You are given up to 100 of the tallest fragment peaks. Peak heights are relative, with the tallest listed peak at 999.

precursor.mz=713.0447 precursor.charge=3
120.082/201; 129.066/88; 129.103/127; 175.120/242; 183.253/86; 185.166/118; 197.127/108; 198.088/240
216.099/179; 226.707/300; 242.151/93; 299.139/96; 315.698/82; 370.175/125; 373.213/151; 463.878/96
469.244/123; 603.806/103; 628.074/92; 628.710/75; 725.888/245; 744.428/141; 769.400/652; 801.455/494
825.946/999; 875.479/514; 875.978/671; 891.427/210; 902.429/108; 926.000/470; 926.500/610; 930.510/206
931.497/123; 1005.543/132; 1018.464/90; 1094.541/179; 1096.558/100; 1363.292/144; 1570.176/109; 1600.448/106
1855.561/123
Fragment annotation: -
Likeliest peptide: no confident match
Measured neutral mass: 2136.112 Da

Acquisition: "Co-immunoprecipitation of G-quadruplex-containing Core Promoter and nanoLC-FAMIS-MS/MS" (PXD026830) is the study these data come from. The sample under study is from Homo sapiens. Sample conditions: strain: HEK293T; material: nuclear extract; extract: pull-down with biotinylated G4-containing core promoter DNA; treatment: vehicle (DMSO). Protein cleavage by trypsin. Note that the data were acquired on Orbitrap Exploris 480 with HCD fragmentation.